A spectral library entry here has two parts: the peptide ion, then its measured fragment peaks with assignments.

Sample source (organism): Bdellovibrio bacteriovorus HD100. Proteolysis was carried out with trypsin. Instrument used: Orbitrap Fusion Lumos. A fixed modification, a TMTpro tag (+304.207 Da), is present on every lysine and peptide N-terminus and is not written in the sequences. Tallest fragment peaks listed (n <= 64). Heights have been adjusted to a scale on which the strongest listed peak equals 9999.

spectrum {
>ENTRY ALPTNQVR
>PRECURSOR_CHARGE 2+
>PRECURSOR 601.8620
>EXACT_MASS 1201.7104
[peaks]
* 226.822 (1782)
* 230.170 (404)
* 232.176 (141)
* 233.180 (171)
* 243.108 (218)
* 243.420 (142)
* 257.161 (221) y2-NH3+
* 274.187 (334) y2+
* 295.139 (202) internal-PTN-H2O
* 305.214 (460) intact tag
* 313.150 (281) internal-PTN
* 330.177 (255)
* 334.218 (145)
* 335.215 (174)
* 348.255 (426) a1+
* 376.251 (2409) b1+
* 385.219 (149) y3-NH3+
* 392.238 (445)
* 402.246 (227) y3+
* 413.215 (146)
* 433.273 (143)
* 441.209 (828) internal-PTNQ
* 451.319 (257)
* 461.340 (338) a2+
* 465.272 (423)
* 482.235 (153)
* 489.335 (4315) b2+
* 499.261 (431) y4-NH3+
* 512.281 (144)
* 516.287 (242) y4+
* 540.277 (629) internal-PTNQV
* 554.294 (249)
* 558.286 (174)
* 562.357 (140)
* 579.850 (164)
* 592.858 (528) prec-H2O++
* 593.346 (261) prec-NH3++
* 617.339 (158) y5+
* 654.357 (296)
* 669.426 (181) b4-H2O+
* 680.341 (324)
* 687.435 (784) b4+
* 697.362 (1305) y6-NH3+
* 704.464 (165)
* 714.388 (2436) y6+
* 745.491 (183)
* 801.478 (904) b5+
* 810.444 (310) y7-NH3+
* 827.472 (1201) y7+
* 867.469 (160)
* 898.507 (473)
* 929.535 (541) b6+
* 955.529 (178)
* 970.541 (609)
* 973.551 (940)
* 997.551 (209)
* 998.559 (327)
* 1024.554 (1168)
* 1030.572 (1072)
* 1041.579 (7851)
* 1042.579 (9999)
* 1045.590 (8325)
* 1047.597 (9901)
* 1155.974 (183)
}
Conf.: very high

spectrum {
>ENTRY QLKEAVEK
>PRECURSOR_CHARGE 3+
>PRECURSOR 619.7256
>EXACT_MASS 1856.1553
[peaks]
* 226.813 (1513)
* 226.829 (2103)
* 230.170 (2243)
* 232.177 (689)
* 233.180 (790)
* 305.214 (2046) intact tag
* 323.225 (371)
* 376.252 (444)
* 388.289 (1048)
* 404.283 (517)
* 433.271 (1888) b1+
* 451.319 (4316) y1+
* 462.263 (518)
* 475.323 (388)
* 489.833 (777) b3++
* 518.364 (461) a2+
* 546.354 (1849) b2+
* 550.390 (745)
* 554.353 (1538) b4++
* 559.797 (389)
* 562.353 (497) y2-H2O+
* 580.361 (2228) y2+
* 587.360 (420)
* 589.872 (1657) b5++
* 639.407 (1368) b6++
* 656.411 (535) y6++
* 679.431 (1847) y3+
* 703.928 (1091) b7++
* 712.947 (1387) y7++
* 713.451 (1541) y7++ 13C
* 745.403 (411)
* 750.468 (1445) y4+
* 776.982 (641)
* 797.479 (380)
* 813.001 (1176)
* 848.521 (6300)
* 849.017 (9999)
* 851.526 (8582)
* 879.511 (1341) y5+
* 1008.522 (450)
* 1017.604 (490)
* 1077.669 (1382)
* 1078.561 (456)
* 1081.667 (1072)
* 1082.593 (995)
* 1083.570 (490)
* 1083.696 (473)
* 1116.669 (473)
* 1117.689 (534)
* 1120.673 (397)
* 1122.677 (477)
* 1245.702 (361)
* 1247.730 (363)
* 1249.728 (375)
* 1277.805 (538) b6+
* 1343.943 (383)
* 1391.810 (450)
* 1464.871 (386)
* 1465.868 (468)
* 1472.895 (651)
* 1534.891 (2299)
* 1536.890 (4109)
* 1542.908 (2102)
* 1546.922 (4024)
}
Conf.: very high

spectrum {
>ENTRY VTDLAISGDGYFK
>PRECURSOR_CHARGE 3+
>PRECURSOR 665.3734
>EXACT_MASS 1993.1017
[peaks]
* 136.075 (1050) Y immonium
* 226.813 (904)
* 226.830 (965)
* 230.077 (177) internal-GDG
* 230.170 (430)
* 232.177 (174)
* 260.087 (279) internal-SGD
* 263.102 (178)
* 283.144 (275)
* 299.698 (230) y2++
* 301.678 (192)
* 305.213 (497) intact tag
* 317.108 (592) internal-SGDG
* 347.134 (408)
* 365.145 (189)
* 367.224 (810)
* 373.171 (201) internal-ISGD
* 376.289 (190) a1+
* 388.288 (169)
* 402.743 (724)
* 404.282 (1346) b1+
* 430.192 (208)
* 434.166 (410)
* 450.317 (198)
* 451.319 (5444) y1+
* 452.177 (350)
* 459.283 (174)
* 480.171 (184)
* 502.799 (428)
* 505.329 (413) b2+
* 517.370 (173)
* 553.784 (176)
* 564.401 (209)
* 597.386 (280)
* 598.387 (6166) y2+
* 616.436 (233)
* 619.356 (315)
* 620.356 (5136) b3+
* 661.382 (318)
* 667.349 (277)
* 705.447 (384) a4+
* 732.442 (207)
* 733.440 (4499) b4+
* 740.886 (288)
* 761.450 (903) y3+
* 774.467 (435)
* 776.482 (467) a5+
* 790.427 (147)
* 803.477 (531)
* 804.477 (9999) b5+
* 818.470 (1193) y4+
* 889.567 (223) a6+
* 911.487 (177)
* 917.561 (1528) b6+
* 933.500 (403) y5+
* 990.524 (558) y6+
* 1004.591 (304) b7+
* 1059.542 (171) y7-H2O+
* 1077.553 (724) y7+
* 1172.582 (217)
* 1174.592 (292)
* 1176.640 (271) b9+
* 1190.647 (152)
* 1233.666 (323) b10+
}
Conf.: very high

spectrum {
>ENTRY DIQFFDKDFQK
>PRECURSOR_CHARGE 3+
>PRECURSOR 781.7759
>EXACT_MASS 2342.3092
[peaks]
* 226.815 (3239)
* 226.831 (2412)
* 230.170 (4025)
* 232.176 (1809)
* 233.179 (2308)
* 305.214 (3133) intact tag
* 388.288 (1886)
* 390.208 (700)
* 420.241 (7396) b1+
* 451.319 (6622) y1+
* 502.792 (826)
* 533.325 (4091) b2+
* 550.347 (692)
* 579.380 (1936) y2+
* 614.372 (1080)
* 632.395 (1739)
* 633.390 (1262) a3+
* 637.392 (3440) y5++
* 661.384 (4581) b3+
* 679.357 (1126)
* 689.413 (1699)
* 695.404 (1053) internal-FDK
* 726.447 (4681) y3+
* 751.436 (803)
* 751.926 (1034) b7++
* 808.451 (2301) b4+
* 809.441 (3257) b8++
* 841.471 (2212) y4+
* 879.492 (692)
* 882.978 (1070) b9++
* 935.460 (1286)
* 939.440 (1624)
* 947.501 (1826)
* 955.521 (1157) b5+
* 962.545 (1397) y10++
* 999.451 (892)
* 1070.549 (3552) b6+
* 1091.594 (3603)
* 1092.094 (9999)
* 1094.099 (8950)
* 1113.637 (1643)
* 1116.647 (1233)
* 1118.660 (806)
* 1119.664 (836)
* 1145.591 (749)
* 1231.665 (655)
* 1402.746 (695)
* 1403.757 (1501)
* 1405.757 (1177)
* 1407.764 (1876)
* 1457.742 (1041)
* 1458.749 (1274)
* 1460.753 (670)
* 1618.883 (659)
* 1732.865 (990)
* 1735.887 (793)
* 1763.939 (680)
* 1878.972 (742)
* 2021.035 (1879)
* 2023.046 (3721)
* 2029.057 (2409)
* 2030.068 (3781)
* 2033.082 (1903)
* 2035.092 (1668)
}
Conf.: very high